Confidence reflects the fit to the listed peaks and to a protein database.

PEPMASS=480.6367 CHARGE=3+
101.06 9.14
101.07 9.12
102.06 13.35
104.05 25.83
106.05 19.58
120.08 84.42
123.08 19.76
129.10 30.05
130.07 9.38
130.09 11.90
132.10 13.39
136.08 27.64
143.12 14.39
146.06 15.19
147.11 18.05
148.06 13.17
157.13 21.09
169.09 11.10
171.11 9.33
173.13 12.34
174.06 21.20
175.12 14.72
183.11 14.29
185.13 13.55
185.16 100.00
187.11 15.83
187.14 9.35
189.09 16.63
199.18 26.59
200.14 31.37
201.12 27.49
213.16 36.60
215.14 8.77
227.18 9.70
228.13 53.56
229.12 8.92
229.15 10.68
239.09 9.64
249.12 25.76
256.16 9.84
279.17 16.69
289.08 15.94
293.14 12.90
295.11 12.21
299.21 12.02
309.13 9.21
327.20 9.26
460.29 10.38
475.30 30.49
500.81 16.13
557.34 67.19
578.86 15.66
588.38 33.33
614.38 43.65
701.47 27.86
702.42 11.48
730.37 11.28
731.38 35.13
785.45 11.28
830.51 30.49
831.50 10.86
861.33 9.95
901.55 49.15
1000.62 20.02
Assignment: VLAGVVAELIATRK [99%]
Chemical formula: C65H118N18O18; Calculated monoisotopic mass: 1438.8871 Da; Precursor mass error: +0.8 ppm; Explained intensity: 40%; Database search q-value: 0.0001; From protein: Delta giardin (GL50803_0086676, A0A644FAT1); Residues: 215-228; Protein's organism: Giardia intestinalis; Neutral mass: 1438.888 Da; Residues the ladder does not order: V1-L2, G4-V5, A11-R13
Identified fragments: 147.11 [y1], 475.30 [y4], 588.38 [y5], 701.47 [y6], 830.51 [y7], 901.55 [y8], 1000.62 [y9], 500.81 [y9^2], 578.86 [y11^2], 614.38 [y12^2], 213.16 [b2], 129.10 [y1-H2O], 130.09 [y1-NH3], 185.16 [a2], 228.13 [internal AGV], 256.16 [internal GVV], 327.20 [internal AGVV], 102.06 [Imm-E]

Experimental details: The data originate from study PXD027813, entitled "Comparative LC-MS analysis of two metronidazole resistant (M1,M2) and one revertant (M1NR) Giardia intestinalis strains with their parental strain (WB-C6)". Sample: Giardia lamblia ATCC 50803. The sample: material: trophozoite cells; medium: TYI-S-33; strain: WB-C6; genotype: parental, metronidazole sensitive. The peptides result from digestion with trypsin. MS instrument: Q Exactive Plus | fragmentation: HCD.